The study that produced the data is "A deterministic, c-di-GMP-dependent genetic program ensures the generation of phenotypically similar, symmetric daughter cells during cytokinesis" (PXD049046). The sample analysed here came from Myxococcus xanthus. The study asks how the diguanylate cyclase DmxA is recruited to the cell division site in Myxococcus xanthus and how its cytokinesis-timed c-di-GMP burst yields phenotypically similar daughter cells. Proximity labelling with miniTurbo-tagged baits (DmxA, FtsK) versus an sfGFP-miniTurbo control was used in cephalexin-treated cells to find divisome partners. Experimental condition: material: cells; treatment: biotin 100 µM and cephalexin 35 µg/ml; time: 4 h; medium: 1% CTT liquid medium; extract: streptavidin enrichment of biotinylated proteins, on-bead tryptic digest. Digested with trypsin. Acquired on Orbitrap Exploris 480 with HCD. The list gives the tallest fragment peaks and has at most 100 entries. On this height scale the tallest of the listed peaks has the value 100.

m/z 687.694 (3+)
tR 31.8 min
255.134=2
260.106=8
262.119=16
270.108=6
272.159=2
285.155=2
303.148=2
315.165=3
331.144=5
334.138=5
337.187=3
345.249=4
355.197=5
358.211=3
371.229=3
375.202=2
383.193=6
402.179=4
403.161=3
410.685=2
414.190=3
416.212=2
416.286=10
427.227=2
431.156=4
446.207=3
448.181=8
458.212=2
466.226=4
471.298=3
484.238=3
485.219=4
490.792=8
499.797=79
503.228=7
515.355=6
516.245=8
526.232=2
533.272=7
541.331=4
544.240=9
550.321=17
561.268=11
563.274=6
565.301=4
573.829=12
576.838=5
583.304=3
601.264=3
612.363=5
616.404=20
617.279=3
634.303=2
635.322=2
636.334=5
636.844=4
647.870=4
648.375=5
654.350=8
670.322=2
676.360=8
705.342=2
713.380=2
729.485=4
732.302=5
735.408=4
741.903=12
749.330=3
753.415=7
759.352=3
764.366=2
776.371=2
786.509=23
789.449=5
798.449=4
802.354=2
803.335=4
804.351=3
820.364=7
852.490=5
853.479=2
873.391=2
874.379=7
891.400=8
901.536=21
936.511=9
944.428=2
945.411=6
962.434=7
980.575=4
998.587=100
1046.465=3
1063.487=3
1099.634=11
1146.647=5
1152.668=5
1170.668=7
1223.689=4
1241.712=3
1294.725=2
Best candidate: GEFNIGMAAATPDGLTVAVVK - 0.99
Chemical formula: C91H149N23O29S
Calculated mass: 2060.0612 Da
Intensity explained: 74%
Backbone bonds with an ion: 15 of 20
Protein match: Dihydrolipoamide acetyltransferase component of pyruvate dehydrogenase complex (Q9X6X2)
Precursor neutral mass: 2060.060 Da
Residues whose order the peaks leave open: G1-F3, G6-M7, V19-K21
Identified fragments: int(GMA) (260.11); int(FN) (262.12); int(PDG) (270.11); int(GLT) (272.16); int(NIG) (285.16); int(AAAT) (315.17); int(GMAA) (331.14); b3 (334.14); y3 (345.25); int(GLTV) (371.23); int(FNI) (375.20); int(PDGL) (383.19); y4 (416.29); b4-NH3 (431.16); b4 (448.18); int(PDGLT) (484.24); y10-H2O²⁺ (490.79); y10²⁺ (499.80); y5 (515.36); a5 (533.27); b5-NH3 (544.24); y11²⁺ (550.32); b5 (561.27); y12-H2O²⁺ (576.84); int(PDGLTV) (583.30); b6-NH3 (601.26); y6 (616.40); y14-H2O²⁺ (647.87); y14-H2O²⁺ isotope (648.38); y7 (729.49); b7-NH3 (732.30); y16-H2O²⁺ (741.90); b7 (749.33); y8 (786.51); y17-H2O²⁺ (798.45); b8-H2O (802.35); b8-NH3 (803.34); b8 (820.36); b9-H2O (873.39); b9-NH3 (874.38); b9 (891.40); y9 (901.54); b10-H2O (944.43); b10-NH3 (945.41); b10 (962.43); y10-H2O (980.58); y10 (998.59); b11-NH3 (1046.47); b11 (1063.49); y11 (1099.63); y12-H2O (1152.67); y12 (1170.67); y13-H2O (1223.69); y13 (1241.71); y14-H2O (1294.73)